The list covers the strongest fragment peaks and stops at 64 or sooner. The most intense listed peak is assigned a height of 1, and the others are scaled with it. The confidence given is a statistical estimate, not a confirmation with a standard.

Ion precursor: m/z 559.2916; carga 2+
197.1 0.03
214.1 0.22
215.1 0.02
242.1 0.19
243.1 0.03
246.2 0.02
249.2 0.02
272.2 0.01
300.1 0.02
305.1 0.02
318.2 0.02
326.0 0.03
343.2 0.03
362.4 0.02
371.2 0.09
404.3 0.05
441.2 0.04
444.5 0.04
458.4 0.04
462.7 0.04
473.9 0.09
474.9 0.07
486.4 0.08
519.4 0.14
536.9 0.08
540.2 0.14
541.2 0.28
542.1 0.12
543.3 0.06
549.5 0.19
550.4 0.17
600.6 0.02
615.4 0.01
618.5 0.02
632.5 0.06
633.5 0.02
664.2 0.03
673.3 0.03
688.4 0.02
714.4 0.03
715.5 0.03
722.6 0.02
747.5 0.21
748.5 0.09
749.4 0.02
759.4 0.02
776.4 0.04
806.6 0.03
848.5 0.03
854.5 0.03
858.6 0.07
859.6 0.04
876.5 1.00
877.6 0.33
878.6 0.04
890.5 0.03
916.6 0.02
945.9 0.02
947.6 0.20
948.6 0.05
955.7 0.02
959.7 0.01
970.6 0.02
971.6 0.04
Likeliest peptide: [+57.0215]-LAEDIDSAVK, probability 0.75
Peak assignments: 242.1 (b_2) | 246.2 (y_2) | 343.2 (a_3) | 371.2 (b_3) | 404.3 (y_4) | 458.4 (a_4) | 486.4 (b_4) | 519.4 (y_5) | 632.5 (y_6) | 633.5 (y_6 M+1) | 714.4 (b_6) | 747.5 (y_7) | 748.5 (y_7 M+1) | 854.5 (b_8-H2O) | 876.5 (y_8) | 877.6 (y_8 M+1) | 947.6 (y_9) | 948.6 (y_9 M+1) | 971.6 (b_9)

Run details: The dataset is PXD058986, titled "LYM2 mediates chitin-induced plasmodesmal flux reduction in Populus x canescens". The sample derives from Populus tremula x Populus alba. Sample details: strain: INRA 717-1B4; material: leaf; extract: chitin bead affinity pull-down, SDS-PAGE gel slice in-gel tryptic digest. Proteolysis was carried out with trypsin. Which instrument? LTQ Orbitrap Velos. Low-resolution MS/MS; allow 0.5 m/z on fragment masses.